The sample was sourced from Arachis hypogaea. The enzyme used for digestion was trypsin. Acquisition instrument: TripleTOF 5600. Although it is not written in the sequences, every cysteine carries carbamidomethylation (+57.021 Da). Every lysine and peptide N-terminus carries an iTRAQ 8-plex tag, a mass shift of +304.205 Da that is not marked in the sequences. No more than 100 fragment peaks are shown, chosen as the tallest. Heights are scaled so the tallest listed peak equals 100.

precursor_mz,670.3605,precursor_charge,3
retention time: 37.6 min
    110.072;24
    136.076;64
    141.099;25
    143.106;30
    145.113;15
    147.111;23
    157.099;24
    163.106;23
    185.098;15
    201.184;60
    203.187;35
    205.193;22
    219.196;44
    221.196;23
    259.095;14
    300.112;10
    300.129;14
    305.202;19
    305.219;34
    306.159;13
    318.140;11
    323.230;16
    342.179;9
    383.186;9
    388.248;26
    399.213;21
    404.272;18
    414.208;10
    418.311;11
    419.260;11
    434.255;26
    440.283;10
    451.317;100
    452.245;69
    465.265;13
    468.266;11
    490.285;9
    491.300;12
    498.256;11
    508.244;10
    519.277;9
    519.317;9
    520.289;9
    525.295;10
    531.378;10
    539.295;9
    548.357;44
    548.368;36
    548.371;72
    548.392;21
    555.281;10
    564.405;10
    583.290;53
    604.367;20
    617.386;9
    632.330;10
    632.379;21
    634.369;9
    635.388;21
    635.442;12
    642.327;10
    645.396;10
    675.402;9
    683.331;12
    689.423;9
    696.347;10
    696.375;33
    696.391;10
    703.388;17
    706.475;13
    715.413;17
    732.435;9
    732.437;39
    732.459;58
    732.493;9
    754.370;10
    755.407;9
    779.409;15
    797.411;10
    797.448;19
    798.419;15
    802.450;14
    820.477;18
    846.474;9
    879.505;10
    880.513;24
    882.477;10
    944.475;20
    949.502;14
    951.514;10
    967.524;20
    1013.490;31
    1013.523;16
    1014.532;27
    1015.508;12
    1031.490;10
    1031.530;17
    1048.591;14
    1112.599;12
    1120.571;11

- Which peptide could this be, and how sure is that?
  M[Oxidation]MLTFSVFPSPK (0.90); else MM[Oxidation]LTFSVFPSPK (0.10)
Localization is not certain.

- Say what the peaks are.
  [(451.317, "y1"), (452.245, "b1"), (548.371, "y2"), (583.290, "b2"), (617.386, "y3-H2O"), (632.379, "b3-CH4SO"), (696.375, "b3"), (732.459, "y4"), (779.409, "b4-H2O"), (797.411, "b4"), (944.475, "b5"), (967.524, "b6-CH4SO"), (1013.523, "b6-H2O"), (1031.530, "b6"), (1048.591, "y7-NH3"), (1112.599, "b7-H2O")]